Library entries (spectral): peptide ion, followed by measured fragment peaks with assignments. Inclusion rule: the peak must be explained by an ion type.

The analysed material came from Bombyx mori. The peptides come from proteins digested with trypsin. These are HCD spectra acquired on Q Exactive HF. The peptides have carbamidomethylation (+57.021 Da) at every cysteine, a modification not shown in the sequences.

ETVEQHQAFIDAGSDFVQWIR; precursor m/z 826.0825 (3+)
(120.08,1.000) "imm F"
(159.09,0.075) "imm W"
(175.12,0.205) "y1"
(213.09,0.057) "b2-H2O"
(231.10,0.045) "b2"
(244.09,0.082) "internal DAG"
(288.20,0.073) "y2"
(312.16,0.041) "b3-H2O"
(474.28,0.065) "y3"
(602.34,0.125) "y4"
(649.81,0.049) "b11++"
(701.41,0.092) "y5"
(848.48,0.105) "y6"
(905.41,0.083) "b8-H2O"
(923.42,0.088) "b8"
(963.52,0.096) "y7"
(1050.54,0.097) "y8"
(1052.48,0.068) "b9-H2O"
(1070.49,0.100) "b9"
(1107.56,0.207) "y9"
(1178.60,0.094) "y10"
(1183.59,0.047) "b10"
(1293.63,0.143) "y11"
Posterior probability: 99%